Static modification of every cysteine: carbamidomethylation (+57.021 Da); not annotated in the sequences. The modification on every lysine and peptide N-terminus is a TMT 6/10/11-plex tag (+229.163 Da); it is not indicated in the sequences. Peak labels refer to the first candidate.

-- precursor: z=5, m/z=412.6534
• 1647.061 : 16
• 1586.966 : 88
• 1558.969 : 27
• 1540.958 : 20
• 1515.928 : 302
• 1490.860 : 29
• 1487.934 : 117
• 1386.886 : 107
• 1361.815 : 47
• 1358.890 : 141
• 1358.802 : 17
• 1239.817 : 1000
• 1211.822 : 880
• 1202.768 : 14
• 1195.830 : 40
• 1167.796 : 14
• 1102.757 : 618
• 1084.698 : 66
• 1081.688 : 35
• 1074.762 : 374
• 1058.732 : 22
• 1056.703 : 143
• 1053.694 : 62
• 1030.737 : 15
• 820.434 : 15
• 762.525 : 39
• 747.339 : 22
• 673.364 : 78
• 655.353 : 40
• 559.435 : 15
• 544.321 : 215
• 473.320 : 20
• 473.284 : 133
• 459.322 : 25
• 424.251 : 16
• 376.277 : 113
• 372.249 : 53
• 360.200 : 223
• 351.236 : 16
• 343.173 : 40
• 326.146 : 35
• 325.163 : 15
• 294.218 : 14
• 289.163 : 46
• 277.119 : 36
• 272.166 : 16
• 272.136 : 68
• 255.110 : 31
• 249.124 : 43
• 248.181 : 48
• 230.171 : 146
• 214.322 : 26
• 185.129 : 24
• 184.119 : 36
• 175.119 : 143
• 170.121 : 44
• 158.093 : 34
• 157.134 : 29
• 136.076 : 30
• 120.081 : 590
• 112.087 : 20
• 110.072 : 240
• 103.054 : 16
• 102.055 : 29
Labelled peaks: 175.119 -> y1 +R; 289.163 -> y2 +N; 360.200 -> y3 +A; 473.284 -> y4 +L; 544.321 -> y5 +A; 673.364 -> y6 +E; 820.434 -> y7 +F; 294.218 -> b1 2+ +K; 1102.757 -> b4 +GTK; 1239.817 -> b5 +H; 1386.886 -> b6 +F; 1515.928 -> b7 +E; 1586.966 -> b8 +A; 158.093 -> y1-NH3; 272.136 -> y2-NH3; 343.173 -> y3-NH3; 655.353 -> y6-H2O; 559.435 -> a1; 1074.762 -> a4; 1211.822 -> a5; 1358.890 -> a6; 1487.934 -> a7; 1558.969 -> a8; 157.134 -> int AL-CO; 185.129 -> int AL; 249.124 -> int FE-CO; 277.119 -> int FE; 102.055 -> imm. E; 110.072 -> imm. H; 112.087 -> imm. R-NH3; 120.081 -> imm. F; 230.171 -> intact tag
Top candidate: KGTKHFEALANR (99%)
PTMs: only the fixed ones | Chemical formula: C84[13C]12H158N23[15N]3O23 | Calculated monoisotopic mass: 2058.2307 Da | Error: -0.0 ppm | Intensity explained: 84% | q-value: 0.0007 | Source protein: Protein transport protein Sec23A (SEC23A, Q15436) | Position in protein: 326-337 | Taxon: Homo sapiens | Precursor neutral mass: 2058.231 Da | Residues the ladder does not order: G2-K4

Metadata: Taxon: Homo sapiens. Digestion enzyme: trypsin. Source instrument: Q Exactive HF-X. Peaks come from MaxQuant's processed lists, in which most multiply charged fragments are given as 1+.